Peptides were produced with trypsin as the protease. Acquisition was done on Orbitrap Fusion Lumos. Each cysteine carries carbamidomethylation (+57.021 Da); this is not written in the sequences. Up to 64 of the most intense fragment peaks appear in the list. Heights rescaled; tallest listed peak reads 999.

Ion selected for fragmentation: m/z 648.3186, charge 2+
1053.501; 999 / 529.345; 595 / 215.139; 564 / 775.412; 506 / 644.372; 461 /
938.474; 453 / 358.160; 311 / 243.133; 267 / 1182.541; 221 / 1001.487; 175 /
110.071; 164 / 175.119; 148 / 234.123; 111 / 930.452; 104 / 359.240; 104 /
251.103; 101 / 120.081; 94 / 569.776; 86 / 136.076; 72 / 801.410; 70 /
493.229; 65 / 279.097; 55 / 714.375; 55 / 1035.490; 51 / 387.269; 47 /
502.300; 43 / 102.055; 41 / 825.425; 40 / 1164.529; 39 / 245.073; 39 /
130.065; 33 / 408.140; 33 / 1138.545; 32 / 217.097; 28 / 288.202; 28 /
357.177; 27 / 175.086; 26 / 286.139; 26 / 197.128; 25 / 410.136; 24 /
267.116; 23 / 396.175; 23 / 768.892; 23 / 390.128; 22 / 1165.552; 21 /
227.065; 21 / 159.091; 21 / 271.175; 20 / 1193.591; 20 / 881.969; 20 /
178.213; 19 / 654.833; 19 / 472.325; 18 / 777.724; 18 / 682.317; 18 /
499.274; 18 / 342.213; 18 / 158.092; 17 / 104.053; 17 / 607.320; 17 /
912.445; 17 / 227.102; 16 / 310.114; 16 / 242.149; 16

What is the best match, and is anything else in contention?
#1 LEDYMDGLAIR [99%]

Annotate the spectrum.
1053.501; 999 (y9) / 529.345; 595 (y5) / 215.139; 564 (a2) / 775.412; 506 (y7) / 644.372; 461 (y6) /
938.474; 453 (y8) / 358.160; 311 (b3) / 243.133; 267 (b2) / 1182.541; 221 (y10) / 1001.487; 175 (?) /
110.071; 164 (?) / 175.119; 148 (y1) / 234.123; 111 (?) / 930.452; 104 (?) / 359.240; 104 (y3) /
251.103; 101 (internal DY-CO) / 120.081; 94 (?) / 569.776; 86 (?) / 136.076; 72 (Imm-Y) / 801.410; 70 (?) /
493.229; 65 (?) / 279.097; 55 (internal DY) / 714.375; 55 (?) / 1035.490; 51 (y9-H2O) / 387.269; 47 (?) /
502.300; 43 (?) / 102.055; 41 (Imm-E) / 825.425; 40 (?) / 1164.529; 39 (y10-H2O) / 245.073; 39 (?) /
130.065; 33 (?) / 408.140; 33 (internal EDY) / 1138.545; 32 (?) / 217.097; 28 (?) / 288.202; 28 (y2) /
357.177; 27 (internal DGLA) / 175.086; 26 (?) / 286.139; 26 (internal DGL) / 197.128; 25 (?) / 410.136; 24 (internal DYM) /
267.116; 23 (?) / 396.175; 23 (?) / 768.892; 23 (?) / 390.128; 22 (internal EDY-H2O) / 1165.552; 21 (?) /
227.065; 21 (?) / 159.091; 21 (?) / 271.175; 20 (y2-NH3) / 1193.591; 20 (?) / 881.969; 20 (?) /
178.213; 19 (?) / 654.833; 19 (?) / 472.325; 18 (y4) / 777.724; 18 (?) / 682.317; 18 (?) /
499.274; 18 (?) / 342.213; 18 (y3-NH3) / 158.092; 17 (y1-NH3) / 104.053; 17 (Imm-M) / 607.320; 17 (?) /
912.445; 17 (?) / 227.102; 16 (?) / 310.114; 16 (?) / 242.149; 16 (internal GLA)
Probable co-eluting peptide: NFTSAGDHIIIDGLHAESPDDLVR/4 at m/z 648.82, with y3 387.269, y4 502.300, y6 714.375, y7 801.410, y8 930.452, y9 1001.487, y10 1138.545